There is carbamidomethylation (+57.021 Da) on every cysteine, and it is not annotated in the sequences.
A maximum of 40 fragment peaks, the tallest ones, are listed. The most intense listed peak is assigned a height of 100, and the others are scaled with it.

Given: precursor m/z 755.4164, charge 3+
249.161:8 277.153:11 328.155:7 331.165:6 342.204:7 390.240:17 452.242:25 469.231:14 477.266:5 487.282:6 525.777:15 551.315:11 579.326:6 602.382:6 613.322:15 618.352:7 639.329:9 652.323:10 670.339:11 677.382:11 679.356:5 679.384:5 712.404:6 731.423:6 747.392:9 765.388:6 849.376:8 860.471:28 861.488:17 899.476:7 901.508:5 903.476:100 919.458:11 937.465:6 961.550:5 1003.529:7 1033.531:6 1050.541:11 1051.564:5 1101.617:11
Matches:
- IYLVLEELQLFPETVAATSK, firm, 99%
Chemical formula: C106H170N22O32; Precursor error: -3.4 ppm; Explained intensity: 57%; Bonds covered: 10 of 19; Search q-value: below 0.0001; Neutral mass: 2263.227 Da; Residues the ladder does not order: I1-Y2, V4-L5, L8-Q9, P12-E13, T14-V15, A16-K20
Peak labels:
ion	m/z
y5	477.266
y7	677.382
y9	903.476
y9++	452.242
y10	1050.541
y10++	525.777
b2	277.153
b3	390.240
b5	602.382
b6	731.423
b7	860.471
b9	1101.617
y10-NH3	1033.531
a2	249.161
VLE internal	342.204

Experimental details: This sample is of Flavobacterium sp. F52 origin. Experimental condition: material: whole cells; medium: minimal A medium with glucose. Protease: trypsin. The instrument was Orbitrap Fusion.